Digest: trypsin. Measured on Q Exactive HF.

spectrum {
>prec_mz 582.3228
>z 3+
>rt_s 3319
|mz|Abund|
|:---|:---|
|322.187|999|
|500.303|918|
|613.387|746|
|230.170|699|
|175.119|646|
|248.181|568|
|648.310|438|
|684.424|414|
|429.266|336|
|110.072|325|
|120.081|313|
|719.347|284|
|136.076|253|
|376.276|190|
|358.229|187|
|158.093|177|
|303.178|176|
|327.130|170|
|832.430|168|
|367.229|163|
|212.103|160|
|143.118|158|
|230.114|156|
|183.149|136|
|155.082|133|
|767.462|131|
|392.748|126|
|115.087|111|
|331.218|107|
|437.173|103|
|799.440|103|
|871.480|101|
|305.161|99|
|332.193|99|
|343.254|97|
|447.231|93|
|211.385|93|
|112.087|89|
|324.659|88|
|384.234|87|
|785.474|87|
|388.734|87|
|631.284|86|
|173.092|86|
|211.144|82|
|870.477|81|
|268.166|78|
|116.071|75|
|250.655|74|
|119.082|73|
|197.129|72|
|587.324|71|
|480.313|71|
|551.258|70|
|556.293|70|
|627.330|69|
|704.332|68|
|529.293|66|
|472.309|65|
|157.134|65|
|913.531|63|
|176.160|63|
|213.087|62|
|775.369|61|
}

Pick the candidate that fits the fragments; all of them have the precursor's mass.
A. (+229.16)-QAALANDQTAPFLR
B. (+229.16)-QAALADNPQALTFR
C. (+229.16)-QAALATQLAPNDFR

Option C, (+229.16)-QAALATQLAPNDFR. Matched b and y ions stand at 6 for A, 8 for B and 14 for C.

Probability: 0.99
Peak identities:
R-NH3 immonium: 112.09
F immonium: 120.08
int(AT-H2O): 155.08
y1-NH3+: 158.09
int(AT): 173.09
y1+: 175.12
int(PN): 212.10
int(TQ): 230.11
tag ion: 230.17
y2-NH3+: 305.16
y2+: 322.19
y5++: 324.66
int(PND): 327.13
b1+: 358.23
b2+: 429.27
a3+: 472.31
b3+: 500.30
y4+: 551.26
b4+: 613.39
y5-NH3+: 631.28
y5+: 648.31
b5+: 684.42
y6+: 719.35
b6-H2O+: 767.46
b6+: 785.47
y7+: 832.43
b7+: 913.53